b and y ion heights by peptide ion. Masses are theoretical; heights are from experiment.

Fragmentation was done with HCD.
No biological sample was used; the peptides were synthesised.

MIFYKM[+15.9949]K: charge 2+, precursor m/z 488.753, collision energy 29
147.1128 60 y1
245.1318 390 b2
294.1482 260 y2
366.6911 250 y5++
392.2002 40 b3
422.2432 190 y3
423.2331 180 y6++
585.3065 290 y4
732.3749 999 y5
845.4590 170 y6

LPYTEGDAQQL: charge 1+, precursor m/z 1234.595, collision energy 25
211.1441 40 b2
260.1605 60 y2
374.2074 40 b3
388.2191 80 y3
459.2562 20 y4
475.2551 80 b4
604.2977 400 b5
631.3046 120 y6
661.3192 100 b6
760.3472 150 y7
776.3461 689 b7
847.3832 559 b8
861.3948 300 y8
975.4418 999 b9
1024.4581 160 y9
1103.5004 949 b10
1121.5110 400 y10

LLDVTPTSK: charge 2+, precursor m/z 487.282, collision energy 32
147.1128 10 y1
227.1754 210 b2
234.1448 80 y2
335.1925 40 y3
342.2024 120 b3
432.2453 729 y4
533.2930 240 y5
632.3614 180 y6
747.3883 999 y7
860.4724 200 y8

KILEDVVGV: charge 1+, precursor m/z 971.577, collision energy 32
242.1863 110 b2
355.2704 210 b3
484.3130 270 b4
599.3399 709 b5
698.4083 999 b6
797.4767 979 b7
854.4982 190 b8

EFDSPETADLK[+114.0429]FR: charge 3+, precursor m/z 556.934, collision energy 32
175.1190 160 y1
277.1183 50 b2
322.1874 450 y2
339.2083 90 y4++
392.1452 40 b3
396.7218 40 y5++
432.2403 40 y6++
479.1772 40 b4
564.3253 649 y3
595.8118 999 y9++
639.3279 150 y10++
677.4093 589 y4
705.2726 40 b6
792.4363 839 y5
863.4734 619 y6
964.5211 989 y7
1093.5636 430 y8
1190.6165 110 y9

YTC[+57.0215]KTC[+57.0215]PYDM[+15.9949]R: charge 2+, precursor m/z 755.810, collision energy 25
175.1190 70 y1
265.1183 90 b2
322.1544 999 y2
425.1489 180 b3
437.1813 70 y3
543.7390 110 y8++
553.2439 250 b4
600.2446 20 y4
623.7543 869 y9++
654.2916 280 b5
674.2781 350 y10++
697.2974 519 y5
814.3222 280 b6
857.3281 500 y6
958.3757 689 y7
1074.4384 30 b8
1086.4707 170 y8
1189.4652 719 b9
1246.5013 120 y9
1336.5006 20 b10

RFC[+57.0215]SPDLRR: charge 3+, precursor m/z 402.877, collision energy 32
175.1190 140 y1
222.6557 999 y3++
232.6074 20 b3++
304.1768 20 b2
452.2269 20 y7++
464.2075 30 b3
525.7611 50 y8++
551.2395 40 b4
763.3192 190 b6

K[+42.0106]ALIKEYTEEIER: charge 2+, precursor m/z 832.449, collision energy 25
175.1190 240 y1
242.1499 350 b2
355.2340 999 b3
468.3181 300 b4
546.2882 110 y4
655.3353 140 y10++
711.8774 440 y11++
725.4556 100 b6
747.3959 220 y12++
776.3785 100 y6
939.4418 370 y7
1068.4844 769 y8
1196.5793 829 y9
1309.6635 340 y10
1422.7474 90 y11
1489.7784 100 b12

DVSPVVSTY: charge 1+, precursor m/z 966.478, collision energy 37
182.0812 260 y1
215.1026 749 b2
283.1288 440 y2
302.1347 789 b3
370.1609 70 y3
399.1874 999 b4
469.2293 20 y4
498.2558 460 b5
597.3243 40 b6
665.3505 30 y6

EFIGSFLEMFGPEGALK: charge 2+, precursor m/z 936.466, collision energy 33
147.1128 380 y1
260.1969 350 y2
277.1183 999 b2
388.2554 290 y4
390.2024 200 b3
534.2559 130 b5
614.3508 529 y6
671.3723 889 y7
818.4407 480 y8
949.4811 549 y9
1078.5238 559 y10
1191.6078 470 y11
1338.6763 240 y12
1425.7083 170 y13
1482.7297 290 y14

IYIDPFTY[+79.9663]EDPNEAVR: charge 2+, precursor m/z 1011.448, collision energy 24
175.1190 40 y1
274.1874 20 y2
277.1547 290 b2
345.2245 40 y3
390.2387 60 b3
505.2657 200 b4
602.3184 20 b5
685.3628 260 y6
710.7927 40 y11++
749.3868 40 b6
759.3190 999 y12++
800.3897 70 y7
816.8325 340 y13++
850.4345 30 b7
873.3746 150 y14++
929.4323 90 y8
954.9062 70 y15++
1093.4642 20 b8
1172.4619 100 y9
1222.5068 30 b9
1273.5096 110 y10
1337.5337 60 b10
1420.5780 40 y11
1517.6309 320 y12
1632.6577 110 y13
1745.7418 20 y14

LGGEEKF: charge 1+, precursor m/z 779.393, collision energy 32
171.1128 180 b2
228.1343 320 b3
294.1812 999 y2
357.1768 480 b4
423.2238 300 y3
486.2195 569 b5
609.2878 240 y5
614.3144 250 b6
666.3093 460 y6